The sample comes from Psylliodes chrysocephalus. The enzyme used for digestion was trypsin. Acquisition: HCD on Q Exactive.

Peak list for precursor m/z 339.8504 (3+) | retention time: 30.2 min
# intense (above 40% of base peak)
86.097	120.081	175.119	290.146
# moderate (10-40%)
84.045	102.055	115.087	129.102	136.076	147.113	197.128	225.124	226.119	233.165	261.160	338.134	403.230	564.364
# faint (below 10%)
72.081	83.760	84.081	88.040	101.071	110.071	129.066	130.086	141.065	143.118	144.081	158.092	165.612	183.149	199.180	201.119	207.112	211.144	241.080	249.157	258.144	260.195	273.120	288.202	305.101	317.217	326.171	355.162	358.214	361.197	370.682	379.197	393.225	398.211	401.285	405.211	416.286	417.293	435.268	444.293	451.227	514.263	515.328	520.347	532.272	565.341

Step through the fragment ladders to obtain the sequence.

The precursor at m/z 339.8504 with charge 3+ has a neutral mass of 1016.529 Da.

For the y series, read from the C-terminus and start from water plus a proton (19.018):
y1 175.119: +156.101 = R
y2 290.146: +115.027 = D
y3 403.230: +113.084 = L/I
y4 532.272: +129.042 = E
What remains between the final y ion and the whole peptide (MH+)? 485.26 = a gap of unknown composition

b series, N-terminal end first, starting from the mass of a proton (1.007):
b2 261.160: +260.153 = tentatively F + L/I, order unknown
b3 358.214: +97.054 = P

From b 358.214, y 532.272 and the neutral mass: 128.06 = Q

Putting the steps together: [260.153]PQELDR. This is not a full sequence. Each L may be isoleucine.

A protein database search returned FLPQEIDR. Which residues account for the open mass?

260.153: FL, 260.152 by calculation
Calculated mass 1016.529 Da; observed 1016.529 Da.

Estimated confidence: 0.99
Matched peaks: {"imm(L/I)": 86.10, "imm(F)": 120.08, "y1": 175.12, "y2": 290.15, "a2": 233.17, "imm(E-18)": 84.05, "y3": 403.23, "int. PQ": 226.12, "imm(E)": 102.06, "b2": 261.16, "y4": 532.27, "int. LP": 211.14, "int. LP-28": 183.15, "int. PQE": 355.16, "y4-18": 514.26, "y2-17": 273.12, "imm(D)": 88.04, "imm(Q)": 101.07, "y1-17": 158.09, "y6-17^2+": 370.68, "b3": 358.21, "y6^2+": 379.20}